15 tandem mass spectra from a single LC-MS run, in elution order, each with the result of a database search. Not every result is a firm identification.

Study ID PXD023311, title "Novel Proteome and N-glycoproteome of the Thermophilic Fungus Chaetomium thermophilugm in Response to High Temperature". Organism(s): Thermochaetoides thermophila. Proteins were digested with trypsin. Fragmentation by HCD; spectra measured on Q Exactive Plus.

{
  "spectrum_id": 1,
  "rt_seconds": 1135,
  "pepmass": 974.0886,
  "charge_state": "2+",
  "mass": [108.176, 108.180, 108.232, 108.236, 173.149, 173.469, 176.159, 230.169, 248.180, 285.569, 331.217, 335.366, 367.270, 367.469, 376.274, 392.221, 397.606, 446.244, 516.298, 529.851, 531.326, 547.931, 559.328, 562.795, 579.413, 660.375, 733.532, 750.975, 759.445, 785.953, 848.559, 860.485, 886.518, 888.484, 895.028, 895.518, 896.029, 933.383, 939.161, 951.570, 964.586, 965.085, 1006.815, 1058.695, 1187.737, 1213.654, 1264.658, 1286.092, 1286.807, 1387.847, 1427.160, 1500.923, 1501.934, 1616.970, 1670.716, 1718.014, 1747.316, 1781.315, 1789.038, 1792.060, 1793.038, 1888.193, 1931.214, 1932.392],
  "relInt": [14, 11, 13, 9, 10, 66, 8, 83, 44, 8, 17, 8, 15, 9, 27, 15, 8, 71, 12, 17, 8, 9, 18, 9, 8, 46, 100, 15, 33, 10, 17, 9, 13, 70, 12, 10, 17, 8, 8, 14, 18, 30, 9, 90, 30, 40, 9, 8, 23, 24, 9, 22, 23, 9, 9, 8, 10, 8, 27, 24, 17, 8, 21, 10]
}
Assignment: [TMT6plex]-TDLTVEPIDK[TMT6plex]K[TMT6plex] isolated at M+1
ID confidence: confident
Competing matches: -
Bonds covered: 9 of 10
Precursor neutral mass: 1946.163 Da (M+1 peak)
Marked peaks:
- 230.169: tag ion
- 331.217: b1
- 376.274: y1
- 446.244: b2
- 529.851: y5^2
- 559.328: b3
- 660.375: b4
- 733.532: y2
- 750.975: y9^2
- 759.445: b5
- 785.953: b10^2
- 848.559: y3
- 860.485: a6
- 888.484: b6
- 964.586: parent-H2O^2
- 965.085: parent-NH3^2
- 1058.695: y5
- 1187.737: y6
- 1213.654: b9
- 1286.807: y7
- 1387.847: y8
- 1500.923: y9
- 1501.934: y9+i

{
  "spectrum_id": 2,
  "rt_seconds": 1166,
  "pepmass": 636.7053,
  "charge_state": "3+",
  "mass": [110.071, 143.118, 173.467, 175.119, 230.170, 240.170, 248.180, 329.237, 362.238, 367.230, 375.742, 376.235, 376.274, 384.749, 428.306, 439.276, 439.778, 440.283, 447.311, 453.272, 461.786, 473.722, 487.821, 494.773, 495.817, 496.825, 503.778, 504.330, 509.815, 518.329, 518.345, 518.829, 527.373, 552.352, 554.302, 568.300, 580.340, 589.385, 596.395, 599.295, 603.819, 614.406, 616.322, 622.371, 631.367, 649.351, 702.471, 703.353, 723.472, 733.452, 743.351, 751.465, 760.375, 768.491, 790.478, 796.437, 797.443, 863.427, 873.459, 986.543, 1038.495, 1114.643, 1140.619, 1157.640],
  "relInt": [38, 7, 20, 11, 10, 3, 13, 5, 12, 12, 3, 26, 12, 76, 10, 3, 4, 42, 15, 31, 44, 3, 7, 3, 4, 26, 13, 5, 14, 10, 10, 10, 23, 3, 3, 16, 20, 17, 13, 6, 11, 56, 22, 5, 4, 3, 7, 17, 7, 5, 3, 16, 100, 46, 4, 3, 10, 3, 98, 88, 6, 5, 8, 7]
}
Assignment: [TMT6plex]-H[Carbamidomethyl]GVPLTDEALAAAK[TMT6plex]
ID confidence: unlikely
Competing matches: [TMT6plex]-HGVPLTD[Carbamidomethyl]EALAAAK[TMT6plex] (unlikely)
Precursor neutral mass: 1907.094 Da
Marked peaks, assuming the first:
- 110.071: Imm-H
- 230.170: tag ion
- 376.274: y1
- 447.311: y2
- 453.272: a2
- 494.773: b7-H2O^2
- 503.778: b7^2
- 518.345: y3
- 568.300: b8^2
- 580.340: b3
- 589.385: y4
- 603.819: b9^2
- 702.471: y5
- 790.478: b5

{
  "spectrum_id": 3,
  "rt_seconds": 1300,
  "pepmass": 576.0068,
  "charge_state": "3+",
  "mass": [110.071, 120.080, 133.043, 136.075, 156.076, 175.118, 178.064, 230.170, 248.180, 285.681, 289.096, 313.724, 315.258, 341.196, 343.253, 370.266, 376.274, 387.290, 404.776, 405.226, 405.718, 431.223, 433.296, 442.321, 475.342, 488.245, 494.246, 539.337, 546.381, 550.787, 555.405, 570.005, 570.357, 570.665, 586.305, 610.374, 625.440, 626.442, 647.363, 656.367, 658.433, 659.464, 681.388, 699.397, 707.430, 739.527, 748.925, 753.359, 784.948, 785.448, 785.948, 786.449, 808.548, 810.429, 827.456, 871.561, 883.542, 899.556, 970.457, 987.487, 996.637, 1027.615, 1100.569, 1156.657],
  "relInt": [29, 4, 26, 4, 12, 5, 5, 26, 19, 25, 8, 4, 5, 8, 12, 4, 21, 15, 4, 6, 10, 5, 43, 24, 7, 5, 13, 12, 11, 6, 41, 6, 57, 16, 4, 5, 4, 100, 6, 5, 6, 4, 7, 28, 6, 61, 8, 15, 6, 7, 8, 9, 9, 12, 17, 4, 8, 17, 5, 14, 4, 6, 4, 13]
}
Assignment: [TMT6plex]-LVIALC[Carbamidomethyl]QEH[Carbamidomethyl]K[TMT6plex]
ID confidence: probable
Competing matches: -
Bonds covered: 9 of 9
Precursor neutral mass: 1724.999 Da
Marked peaks:
- 110.071: Imm-H
- 133.043: Imm-C(cam)
- 230.170: tag ion
- 285.681: y2^2
- 289.096: C[Carbamidomethyl]Q internal
- 315.258: a1
- 341.196: y3-H2O^2
- 343.253: b1
- 376.274: y1
- 405.226: y4-H2O^2
- 405.718: y4-NH3^2
- 442.321: b2
- 494.246: y5^2
- 550.787: y6^2
- 555.405: b3
- 570.005: parent-H2O^3
- 570.357: y2
- 586.305: y7^2
- 626.442: b4
- 681.388: y3-H2O
- 699.397: y3
- 739.527: b5
- 810.429: y4-NH3
- 827.456: y4
- 871.561: a6
- 899.556: b6
- 970.457: y5-NH3
- 987.487: y5
- 1027.615: b7
- 1100.569: y6
- 1156.657: b8

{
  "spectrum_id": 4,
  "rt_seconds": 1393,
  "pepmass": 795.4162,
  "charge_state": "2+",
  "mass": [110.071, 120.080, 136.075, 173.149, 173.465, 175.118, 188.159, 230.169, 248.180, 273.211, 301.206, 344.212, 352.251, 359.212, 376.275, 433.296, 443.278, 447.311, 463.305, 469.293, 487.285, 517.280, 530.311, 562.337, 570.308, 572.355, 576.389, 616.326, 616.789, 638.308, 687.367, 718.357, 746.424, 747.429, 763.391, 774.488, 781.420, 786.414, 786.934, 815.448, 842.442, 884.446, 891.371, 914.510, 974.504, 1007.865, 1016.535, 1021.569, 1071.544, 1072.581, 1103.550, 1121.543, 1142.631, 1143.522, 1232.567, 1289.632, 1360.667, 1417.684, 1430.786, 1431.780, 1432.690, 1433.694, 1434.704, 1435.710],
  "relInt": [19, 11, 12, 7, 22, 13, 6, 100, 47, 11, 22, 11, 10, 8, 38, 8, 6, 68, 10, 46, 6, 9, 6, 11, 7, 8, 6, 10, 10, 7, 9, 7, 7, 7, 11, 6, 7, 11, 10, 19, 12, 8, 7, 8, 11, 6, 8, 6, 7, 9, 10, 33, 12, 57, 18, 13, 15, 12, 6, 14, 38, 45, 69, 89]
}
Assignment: [TMT6plex]-AWEAYGVDAK[TMT6plex] with a sodium ion in place of a proton (+21.982 Da); the site is not settled
ID confidence: probable
Competing matches: -
Precursor neutral mass: 1588.818 Da
Marked peaks:
- 136.075: Imm-Y
- 230.169: tag ion
- 273.211: a1
- 301.206: b1
- 376.275: y1
- 447.311: y2
- 487.285: b2
- 616.326: b3
- 687.367: b4
- 786.414: parent-H2O^2
- 974.504: y7
- 1103.550: y8
- 1143.522: b8
- 1289.632: y9

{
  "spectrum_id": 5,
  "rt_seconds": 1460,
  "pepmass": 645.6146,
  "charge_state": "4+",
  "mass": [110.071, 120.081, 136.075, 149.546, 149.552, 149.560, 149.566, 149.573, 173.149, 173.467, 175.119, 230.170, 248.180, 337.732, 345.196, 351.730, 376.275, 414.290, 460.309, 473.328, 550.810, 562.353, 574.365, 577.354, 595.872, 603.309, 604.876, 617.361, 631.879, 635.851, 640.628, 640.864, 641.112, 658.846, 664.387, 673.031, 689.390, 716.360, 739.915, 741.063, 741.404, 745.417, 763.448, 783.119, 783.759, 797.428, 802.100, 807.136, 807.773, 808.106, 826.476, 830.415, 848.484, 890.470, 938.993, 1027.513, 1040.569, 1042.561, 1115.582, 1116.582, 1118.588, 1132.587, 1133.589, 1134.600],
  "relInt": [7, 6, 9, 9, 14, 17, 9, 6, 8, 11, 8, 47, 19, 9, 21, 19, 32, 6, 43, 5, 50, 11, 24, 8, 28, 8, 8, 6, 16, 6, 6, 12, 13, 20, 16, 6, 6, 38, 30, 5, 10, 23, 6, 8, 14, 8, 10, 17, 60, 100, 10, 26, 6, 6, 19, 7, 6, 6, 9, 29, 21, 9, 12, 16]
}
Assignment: [TMT6plex]-DK[TMT6plex]PWDTDDIDK[TMT6plex]WK[TMT6plex] isolated at M+1
ID confidence: confident
Competing matches: -
Bonds covered: 11 of 12
Precursor neutral mass: 2578.429 Da (M+1 peak)
Marked peaks:
- 230.170: tag ion
- 345.196: b1
- 351.730: b2^2
- 376.275: y1
- 460.309: y3^2
- 550.810: b5^2
- 562.353: y2
- 574.365: y5^2
- 631.879: y6^2
- 640.864: parent-H2O^4
- 641.112: parent-NH3^4
- 658.846: b7^2
- 673.031: b11^3
- 689.390: y7^2
- 716.360: b8^2
- 739.915: y8^2
- 745.417: y12^3
- 797.428: y9^2
- 830.415: b10^2
- 890.470: y10^2
- 938.993: y11^2

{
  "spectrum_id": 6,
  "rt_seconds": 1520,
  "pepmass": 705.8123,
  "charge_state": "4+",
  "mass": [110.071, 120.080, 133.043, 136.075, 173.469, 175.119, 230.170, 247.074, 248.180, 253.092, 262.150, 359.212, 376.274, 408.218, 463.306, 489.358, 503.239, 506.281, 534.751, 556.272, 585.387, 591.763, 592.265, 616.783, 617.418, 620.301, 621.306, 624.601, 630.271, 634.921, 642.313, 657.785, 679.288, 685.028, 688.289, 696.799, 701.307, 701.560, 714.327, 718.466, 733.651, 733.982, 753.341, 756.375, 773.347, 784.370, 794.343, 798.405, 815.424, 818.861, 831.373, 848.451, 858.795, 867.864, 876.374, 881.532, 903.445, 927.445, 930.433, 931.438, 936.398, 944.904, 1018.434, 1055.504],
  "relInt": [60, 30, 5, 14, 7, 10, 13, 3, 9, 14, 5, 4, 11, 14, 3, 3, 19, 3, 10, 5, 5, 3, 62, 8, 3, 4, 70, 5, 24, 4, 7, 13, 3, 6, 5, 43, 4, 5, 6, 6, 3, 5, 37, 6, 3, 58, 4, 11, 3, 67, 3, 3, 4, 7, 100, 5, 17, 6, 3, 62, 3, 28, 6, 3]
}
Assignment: [TMT6plex]-EFDYFHDMIC[Carbamidomethyl]C[Carbamidomethyl]QEGVRPAC[Carbamidomethyl]R isolated at M+1
ID confidence: confident
Competing matches: -
Bonds covered: 13 of 19
Precursor neutral mass: 2819.220 Da (M+1 peak)
Marked peaks:
- 110.071: Imm-H
- 120.080: Imm-F
- 133.043: Imm-C(cam)
- 136.075: Imm-Y
- 175.119: y1
- 230.170: tag ion
- 247.074: DM internal
- 253.092: HD internal
- 359.212: b1
- 408.218: y7^2
- 503.239: y4
- 506.281: b2
- 534.751: b6^2
- 592.265: b7^2
- 616.783: y10^2
- 621.306: b3
- 630.271: y15^3
- 642.313: y5-NH3
- 657.785: b8^2
- 679.288: y16^3
- 688.289: y11-NH3^2
- 696.799: y11^2
- 701.307: parent-NH3^4
- 701.560: parent-NH3^4+i
- 714.327: b9^2
- 733.651: y17^3
- 733.982: y17^3+i
- 753.341: y12^2
- 756.375: a4
- 784.370: b4
- 794.343: b10^2
- 798.405: y7-NH3
- 815.424: y7
- 818.861: y13^2
- 867.864: y14-NH3^2
- 876.374: y14^2
- 903.445: a5
- 927.445: y8-NH3
- 931.438: b5
- 936.398: y15-NH3^2
- 944.904: y15^2
- 1018.434: y16^2
- 1055.504: y9-NH3

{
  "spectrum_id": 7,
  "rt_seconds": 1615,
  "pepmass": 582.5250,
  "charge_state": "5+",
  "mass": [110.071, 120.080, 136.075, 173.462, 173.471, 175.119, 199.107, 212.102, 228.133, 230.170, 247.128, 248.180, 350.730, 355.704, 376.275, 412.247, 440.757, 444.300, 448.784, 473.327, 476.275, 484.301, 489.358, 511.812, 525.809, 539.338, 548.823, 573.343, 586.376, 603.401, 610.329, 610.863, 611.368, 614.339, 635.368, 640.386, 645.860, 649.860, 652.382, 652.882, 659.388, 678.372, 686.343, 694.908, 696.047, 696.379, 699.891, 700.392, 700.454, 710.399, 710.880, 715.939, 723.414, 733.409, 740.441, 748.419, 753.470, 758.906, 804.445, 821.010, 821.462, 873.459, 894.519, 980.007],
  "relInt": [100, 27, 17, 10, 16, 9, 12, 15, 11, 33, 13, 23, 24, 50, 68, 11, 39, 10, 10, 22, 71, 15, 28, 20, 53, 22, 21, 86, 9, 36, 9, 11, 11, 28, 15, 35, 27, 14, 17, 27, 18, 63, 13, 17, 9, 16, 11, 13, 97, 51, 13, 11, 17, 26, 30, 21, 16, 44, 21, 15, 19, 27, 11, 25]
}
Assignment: [TMT6plex]-TLEHIGAVIGTAPEGFNLHPNLK[TMT6plex] with a sodium ion in place of a proton (+21.982 Da) (unlocalised)
ID confidence: probable
Competing matches: -
Precursor neutral mass: 2907.589 Da
Marked peaks:
- 110.071: Imm-H
- 120.080: Imm-F
- 212.102: PN internal
- 228.133: NL internal
- 230.170: tag ion
- 350.730: y4^2
- 355.704: b4^2
- 376.275: y1
- 412.247: b5^2
- 440.757: b6^2
- 444.300: b2
- 476.275: b7^2
- 489.358: y2
- 525.809: b8^2
- 573.343: b3
- 586.376: y3-NH3
- 603.401: y3
- 610.863: b10^2
- 611.368: b10^2+i
- 652.382: b11-H2O^2
- 696.047: y18^3
- 696.379: y18^3+i
- 700.454: y4
- 710.399: b4
- 758.906: y11^2
- 873.459: y14^2
- 980.007: b17^2

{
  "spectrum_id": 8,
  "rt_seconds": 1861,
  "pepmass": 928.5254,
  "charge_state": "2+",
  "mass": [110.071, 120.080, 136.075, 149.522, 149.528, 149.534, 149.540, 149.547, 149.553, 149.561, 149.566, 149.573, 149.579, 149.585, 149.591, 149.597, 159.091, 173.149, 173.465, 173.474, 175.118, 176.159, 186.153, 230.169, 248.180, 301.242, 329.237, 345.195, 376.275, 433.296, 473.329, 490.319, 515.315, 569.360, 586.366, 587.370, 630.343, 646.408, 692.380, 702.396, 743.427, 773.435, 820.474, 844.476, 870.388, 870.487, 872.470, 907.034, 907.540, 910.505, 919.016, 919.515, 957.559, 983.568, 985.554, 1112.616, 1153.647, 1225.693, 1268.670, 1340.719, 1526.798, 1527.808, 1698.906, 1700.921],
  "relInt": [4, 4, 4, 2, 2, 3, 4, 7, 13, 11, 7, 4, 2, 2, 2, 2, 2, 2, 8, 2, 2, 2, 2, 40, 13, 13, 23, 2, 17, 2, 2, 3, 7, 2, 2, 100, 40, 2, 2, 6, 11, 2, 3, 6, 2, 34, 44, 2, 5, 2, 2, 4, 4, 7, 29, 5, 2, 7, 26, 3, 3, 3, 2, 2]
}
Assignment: [TMT6plex]-VWDIELPADPNK[TMT6plex] isolated at M+1
ID confidence: confident
Competing matches: -
Bonds covered: 11 of 11
Precursor neutral mass: 1855.036 Da (M+1 peak)
Marked peaks:
- 159.091: Imm-W
- 230.169: tag ion
- 301.242: a1
- 329.237: b1
- 376.275: y1
- 490.319: y2
- 515.315: b2
- 569.360: y3-H2O
- 587.370: y3
- 630.343: b3
- 702.396: y4
- 743.427: b4
- 773.435: y5
- 844.476: a5
- 870.487: y6
- 872.470: b5
- 919.016: parent-H2O^2
- 919.515: parent-NH3^2
- 957.559: a6
- 983.568: y7
- 985.554: b6
- 1112.616: y8
- 1153.647: b8
- 1225.693: y9
- 1268.670: b9
- 1340.719: y10
- 1526.798: y11
- 1527.808: y11+i

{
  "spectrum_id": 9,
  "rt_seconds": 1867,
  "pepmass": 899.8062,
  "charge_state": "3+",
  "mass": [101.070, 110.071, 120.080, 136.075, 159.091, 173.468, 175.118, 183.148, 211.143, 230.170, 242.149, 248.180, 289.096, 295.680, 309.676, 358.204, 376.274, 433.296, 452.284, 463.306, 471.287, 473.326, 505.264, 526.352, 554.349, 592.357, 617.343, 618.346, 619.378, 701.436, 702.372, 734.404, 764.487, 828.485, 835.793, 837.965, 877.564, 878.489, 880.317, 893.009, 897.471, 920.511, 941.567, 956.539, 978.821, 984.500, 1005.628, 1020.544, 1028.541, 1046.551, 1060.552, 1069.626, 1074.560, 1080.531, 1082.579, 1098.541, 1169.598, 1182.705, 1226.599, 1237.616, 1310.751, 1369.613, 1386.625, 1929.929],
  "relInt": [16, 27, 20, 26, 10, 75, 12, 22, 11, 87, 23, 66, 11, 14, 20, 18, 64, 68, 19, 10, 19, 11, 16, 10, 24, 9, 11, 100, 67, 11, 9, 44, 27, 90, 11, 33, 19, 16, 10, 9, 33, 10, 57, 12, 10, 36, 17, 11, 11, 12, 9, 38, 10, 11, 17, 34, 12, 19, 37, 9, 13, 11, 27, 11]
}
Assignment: [TMT6plex]-M[Oxidation]QIPLIQLQC[Carbamidomethyl]GANSYDWGK[TMT6plex] isolated at M+1
ID confidence: confident
Competing matches: -
Bonds covered: 15 of 18
Precursor neutral mass: 2696.397 Da (M+1 peak)
Marked peaks:
- 101.070: Imm-Q
- 136.075: Imm-Y
- 159.091: Imm-W
- 183.148: IP-CO internal
- 211.143: IP internal
- 230.170: tag ion
- 242.149: QI internal
- 289.096: QC[Carbamidomethyl] internal
- 376.274: y1
- 433.296: y2
- 452.284: QIPL internal
- 505.264: b2
- 554.349: b3-CH4SO
- 618.346: b3
- 619.378: y3
- 734.404: y4
- 764.487: b5-CH4SO
- 828.485: b5
- 877.564: b6-CH4SO
- 897.471: y5
- 941.567: b6
- 984.500: y6
- 1005.628: b7-CH4SO
- 1069.626: b7
- 1080.531: y7-H2O
- 1098.541: y7
- 1182.705: b8
- 1226.599: y9
- 1369.613: y10-NH3
- 1386.625: y10

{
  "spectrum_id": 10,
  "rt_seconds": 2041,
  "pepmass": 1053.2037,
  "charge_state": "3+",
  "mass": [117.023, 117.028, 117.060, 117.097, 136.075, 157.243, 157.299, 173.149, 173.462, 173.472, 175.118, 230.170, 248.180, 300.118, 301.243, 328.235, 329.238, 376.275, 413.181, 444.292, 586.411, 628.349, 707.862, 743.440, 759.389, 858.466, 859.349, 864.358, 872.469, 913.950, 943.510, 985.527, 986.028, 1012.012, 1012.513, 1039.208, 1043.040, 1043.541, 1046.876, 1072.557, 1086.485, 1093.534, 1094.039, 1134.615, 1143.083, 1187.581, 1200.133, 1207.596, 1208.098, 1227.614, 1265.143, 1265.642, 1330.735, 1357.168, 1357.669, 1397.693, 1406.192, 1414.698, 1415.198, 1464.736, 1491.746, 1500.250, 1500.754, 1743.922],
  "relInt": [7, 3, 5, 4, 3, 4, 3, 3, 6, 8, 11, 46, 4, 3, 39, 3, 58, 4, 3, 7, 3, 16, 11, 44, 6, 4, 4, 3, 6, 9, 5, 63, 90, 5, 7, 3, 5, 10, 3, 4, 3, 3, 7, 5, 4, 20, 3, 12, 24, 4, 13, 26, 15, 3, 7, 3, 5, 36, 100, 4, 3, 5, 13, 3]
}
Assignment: [TMT6plex]-VPSDMLAEDARPWEPVYIDIGEVVAR isolated at M+1
ID confidence: probable
Competing matches: -
Bonds covered: 15 of 25
Precursor neutral mass: 3156.589 Da (M+1 peak)
Marked peaks:
- 136.075: Imm-Y
- 175.118: y1
- 230.170: tag ion
- 300.118: PSD internal
- 301.243: a1
- 329.238: b1
- 413.181: PWE internal
- 444.292: y4
- 628.349: b4
- 707.862: b11^2
- 743.440: y7
- 759.389: b5
- 858.466: y8
- 872.469: b6
- 913.950: b14^2
- 943.510: b7
- 985.527: y17^2
- 986.028: y17^2+i
- 1012.012: b16^2
- 1012.513: b16^2+i
- 1043.040: y18^2
- 1043.541: y18^2+i
- 1046.876: parent-H2O^3
- 1072.557: b8
- 1093.534: b17^2
- 1094.039: b17^2+i
- 1134.615: y10
- 1143.083: y20^2
- 1187.581: b9
- 1207.596: b19^2
- 1208.098: b19^2+i
- 1265.143: y22^2
- 1265.642: y22^2+i
- 1330.735: y12
- 1357.168: b22^2
- 1357.669: b22^2+i
- 1397.693: b11-NH3
- 1406.192: y25-NH3^2
- 1491.746: b25^2

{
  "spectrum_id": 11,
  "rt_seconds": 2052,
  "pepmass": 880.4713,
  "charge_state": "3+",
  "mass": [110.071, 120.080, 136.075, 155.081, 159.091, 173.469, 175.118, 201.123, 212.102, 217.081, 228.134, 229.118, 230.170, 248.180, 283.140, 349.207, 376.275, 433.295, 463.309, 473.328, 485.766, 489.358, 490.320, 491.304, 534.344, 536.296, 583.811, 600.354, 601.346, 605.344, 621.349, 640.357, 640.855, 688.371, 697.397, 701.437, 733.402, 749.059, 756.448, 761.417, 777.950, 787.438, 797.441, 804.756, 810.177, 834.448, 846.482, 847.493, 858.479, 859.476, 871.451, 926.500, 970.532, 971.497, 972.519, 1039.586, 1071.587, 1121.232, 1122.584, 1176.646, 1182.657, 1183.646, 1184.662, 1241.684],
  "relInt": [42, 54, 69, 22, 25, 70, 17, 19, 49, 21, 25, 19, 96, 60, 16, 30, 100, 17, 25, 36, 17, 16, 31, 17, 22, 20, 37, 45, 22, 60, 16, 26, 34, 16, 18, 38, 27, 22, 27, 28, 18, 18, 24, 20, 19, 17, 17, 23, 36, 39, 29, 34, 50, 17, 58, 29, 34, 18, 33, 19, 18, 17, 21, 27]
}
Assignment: [TMT6plex]-IGAGDIVDTIGLYEM[Oxidation]LQN[Deamidated]GGK[TMT6plex]
ID confidence: probable
Competing matches: -
Bonds covered: 12 of 20
Precursor neutral mass: 2638.392 Da
Marked peaks:
- 136.075: Imm-Y
- 230.170: tag ion
- 376.275: y1
- 433.295: y2
- 490.320: y3
- 605.344: y4
- 733.402: y5
- 756.448: b6
- 846.482: y6
- 970.532: b8
- 1071.587: b9
- 1122.584: y8
- 1184.662: b10
- 1241.684: b11

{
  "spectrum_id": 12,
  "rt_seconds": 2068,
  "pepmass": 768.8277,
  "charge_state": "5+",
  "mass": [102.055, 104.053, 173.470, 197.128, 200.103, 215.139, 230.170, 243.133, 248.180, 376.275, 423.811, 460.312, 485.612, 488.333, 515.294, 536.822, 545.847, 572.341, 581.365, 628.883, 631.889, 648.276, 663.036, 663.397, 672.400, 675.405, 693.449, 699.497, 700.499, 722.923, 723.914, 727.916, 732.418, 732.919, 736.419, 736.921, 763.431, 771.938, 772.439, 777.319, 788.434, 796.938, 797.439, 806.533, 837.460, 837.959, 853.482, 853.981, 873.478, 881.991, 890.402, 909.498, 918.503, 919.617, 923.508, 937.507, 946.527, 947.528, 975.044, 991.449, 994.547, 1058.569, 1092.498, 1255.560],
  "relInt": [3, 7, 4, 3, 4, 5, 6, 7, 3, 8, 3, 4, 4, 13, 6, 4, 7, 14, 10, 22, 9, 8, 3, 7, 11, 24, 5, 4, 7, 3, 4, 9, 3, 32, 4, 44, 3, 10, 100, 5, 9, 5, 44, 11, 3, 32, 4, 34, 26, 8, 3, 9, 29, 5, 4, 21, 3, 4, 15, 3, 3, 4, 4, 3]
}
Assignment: [TMT6plex]-DK[TMT6plex]IEQALSEAM[Oxidation]AQLEIEDSTADELK[TMT6plex]K[TMT6plex] isolated at M+2
ID confidence: probable
Competing matches: -
Bonds covered: 18 of 25
Precursor neutral mass: 3839.102 Da (M+2 peak)
Marked peaks:
- 102.055: Imm-E
- 104.053: Imm-M
- 200.103: QA internal
- 215.139: IE-CO internal
- 230.170: tag ion
- 243.133: IE internal
- 376.275: y1
- 423.811: y3^2
- 488.333: y4^2
- 536.822: b5^2
- 545.847: y5^2
- 572.341: b6^2
- 581.365: y6^2
- 628.883: b7^2
- 631.889: y7^2
- 663.397: b8-H2O^2
- 672.400: b8^2
- 675.405: y8^2
- 723.914: y9-H2O^2
- 727.916: b9-H2O^2
- 732.919: y9^2
- 736.921: b9^2
- 763.431: b10-H2O^2
- 772.439: b10^2
- 788.434: y10-H2O^2
- 797.439: y10^2
- 853.981: y11^2
- 909.498: y12-H2O^2
- 918.503: y12^2
- 975.044: y13^2

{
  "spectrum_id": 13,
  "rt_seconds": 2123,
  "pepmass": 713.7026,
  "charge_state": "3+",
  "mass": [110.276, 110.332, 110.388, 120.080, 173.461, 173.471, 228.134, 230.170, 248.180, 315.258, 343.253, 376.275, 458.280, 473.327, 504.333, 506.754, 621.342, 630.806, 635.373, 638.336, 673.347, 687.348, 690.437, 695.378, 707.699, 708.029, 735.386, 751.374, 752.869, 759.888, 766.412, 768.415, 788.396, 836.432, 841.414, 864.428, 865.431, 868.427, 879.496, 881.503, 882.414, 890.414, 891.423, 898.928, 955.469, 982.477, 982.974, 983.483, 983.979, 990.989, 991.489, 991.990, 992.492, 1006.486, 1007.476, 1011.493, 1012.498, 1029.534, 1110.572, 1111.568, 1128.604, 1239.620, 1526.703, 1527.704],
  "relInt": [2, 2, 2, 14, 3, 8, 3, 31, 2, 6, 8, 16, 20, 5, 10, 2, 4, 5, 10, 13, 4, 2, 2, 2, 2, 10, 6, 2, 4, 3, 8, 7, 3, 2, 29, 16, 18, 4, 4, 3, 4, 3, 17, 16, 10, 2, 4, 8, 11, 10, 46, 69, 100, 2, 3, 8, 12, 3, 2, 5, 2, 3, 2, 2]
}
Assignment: no reliable match
Precursor neutral mass: 2138.086 Da

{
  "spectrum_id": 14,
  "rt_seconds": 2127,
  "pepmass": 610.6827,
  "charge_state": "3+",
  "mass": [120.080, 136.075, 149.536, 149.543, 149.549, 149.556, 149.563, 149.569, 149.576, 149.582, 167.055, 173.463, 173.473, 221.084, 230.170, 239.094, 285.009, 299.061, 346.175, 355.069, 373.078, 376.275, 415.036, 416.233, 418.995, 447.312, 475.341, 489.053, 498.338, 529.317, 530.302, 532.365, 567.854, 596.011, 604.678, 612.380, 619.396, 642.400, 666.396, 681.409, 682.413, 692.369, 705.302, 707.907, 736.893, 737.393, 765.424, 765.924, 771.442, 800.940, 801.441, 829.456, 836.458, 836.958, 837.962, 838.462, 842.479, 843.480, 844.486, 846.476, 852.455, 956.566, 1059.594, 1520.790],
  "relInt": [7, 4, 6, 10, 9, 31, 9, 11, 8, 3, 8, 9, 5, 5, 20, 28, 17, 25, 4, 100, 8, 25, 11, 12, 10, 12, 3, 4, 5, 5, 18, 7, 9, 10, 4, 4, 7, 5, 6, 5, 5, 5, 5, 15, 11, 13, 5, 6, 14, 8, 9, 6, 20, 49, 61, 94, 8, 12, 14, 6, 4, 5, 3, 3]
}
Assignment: none found
Precursor neutral mass: 1829.026 Da

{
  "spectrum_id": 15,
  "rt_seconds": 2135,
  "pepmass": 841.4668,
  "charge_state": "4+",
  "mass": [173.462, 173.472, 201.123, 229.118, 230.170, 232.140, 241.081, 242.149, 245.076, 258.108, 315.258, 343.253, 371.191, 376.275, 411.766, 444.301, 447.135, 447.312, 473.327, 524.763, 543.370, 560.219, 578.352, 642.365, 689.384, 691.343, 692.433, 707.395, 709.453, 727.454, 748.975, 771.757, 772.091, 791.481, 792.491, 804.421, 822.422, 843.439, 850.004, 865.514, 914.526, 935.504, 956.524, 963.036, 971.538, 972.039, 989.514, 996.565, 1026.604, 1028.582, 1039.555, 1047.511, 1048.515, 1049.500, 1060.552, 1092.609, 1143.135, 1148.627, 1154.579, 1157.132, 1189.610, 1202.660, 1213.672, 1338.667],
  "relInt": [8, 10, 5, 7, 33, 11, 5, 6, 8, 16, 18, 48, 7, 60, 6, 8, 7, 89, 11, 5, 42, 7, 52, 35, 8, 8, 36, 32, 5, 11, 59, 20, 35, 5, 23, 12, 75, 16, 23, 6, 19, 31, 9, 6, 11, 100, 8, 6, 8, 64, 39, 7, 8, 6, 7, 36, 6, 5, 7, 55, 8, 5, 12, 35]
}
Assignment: [TMT6plex]-TLVPSIADK[TMT6plex]ISDEDLQELLDEMAK[TMT6plex] isolated at M+2
ID confidence: confident
Competing matches: -
Bonds covered: 19 of 23
Precursor neutral mass: 3361.838 Da (M+2 peak)
Marked peaks:
- 201.123: SI internal
- 229.118: DL internal
- 230.170: tag ion
- 242.149: LQ internal
- 245.076: DE internal
- 258.108: QE internal
- 371.191: LQE internal
- 376.275: y1
- 444.301: b2
- 447.135: SDED internal
- 447.312: y2
- 543.370: b3
- 578.352: y3
- 689.384: y4-H2O
- 692.433: b9^2
- 707.395: y4
- 727.454: b5
- 748.975: b10^2
- 792.491: b11^2
- 822.422: y5
- 850.004: b12^2
- 914.526: b13^2
- 935.504: y6
- 963.036: b14-H2O^2
- 972.039: b14^2
- 1026.604: b8
- 1028.582: b15^2
- 1092.609: b16^2
- 1148.627: b17-NH3^2
- 1157.132: b17^2
- 1213.672: b18^2